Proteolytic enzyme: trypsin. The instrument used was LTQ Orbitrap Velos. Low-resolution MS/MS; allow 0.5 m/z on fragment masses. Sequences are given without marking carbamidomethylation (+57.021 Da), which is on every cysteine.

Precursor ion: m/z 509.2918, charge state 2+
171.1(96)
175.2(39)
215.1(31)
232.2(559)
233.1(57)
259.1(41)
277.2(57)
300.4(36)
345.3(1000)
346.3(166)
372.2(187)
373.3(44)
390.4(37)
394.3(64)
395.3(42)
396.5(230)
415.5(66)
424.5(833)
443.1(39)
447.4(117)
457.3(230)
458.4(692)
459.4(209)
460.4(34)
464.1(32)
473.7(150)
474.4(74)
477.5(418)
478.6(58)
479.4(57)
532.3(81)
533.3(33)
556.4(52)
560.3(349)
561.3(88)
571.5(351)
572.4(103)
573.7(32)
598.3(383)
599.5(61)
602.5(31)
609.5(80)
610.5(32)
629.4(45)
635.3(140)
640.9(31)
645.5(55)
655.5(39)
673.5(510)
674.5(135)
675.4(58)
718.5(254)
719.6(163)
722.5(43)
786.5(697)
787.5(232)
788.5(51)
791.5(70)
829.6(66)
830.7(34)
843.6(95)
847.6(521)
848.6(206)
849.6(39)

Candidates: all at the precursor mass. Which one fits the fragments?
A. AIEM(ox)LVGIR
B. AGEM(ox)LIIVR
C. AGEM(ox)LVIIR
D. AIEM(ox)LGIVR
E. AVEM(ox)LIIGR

The answer is E, AVEM(ox)LIIGR. Matched fragment ions of the b and y series: 5 for A, 3 for B, 3 for C, 3 for D and 16 for E.

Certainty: 0.99
Identified fragments:
* 345.3 = y3
* 424.5 = y7^2
* 786.5 = b7
* 458.4 = y4
* 232.2 = y2
* 847.6 = y7
* 673.5 = b6
* 571.5 = y5
* 560.3 = b5
* 718.5 = y6
* 787.5 = b7 M+1
* 459.4 = y4 M+1
* 848.6 = y7 M+1
* 674.5 = b6 M+1
* 447.4 = b4
* 572.4 = y5 M+1
* 171.1 = b2
* 843.6 = b8
* 561.3 = b5 M+1
* 645.5 = a6
* 175.2 = y1
* 655.5 = b6-H2O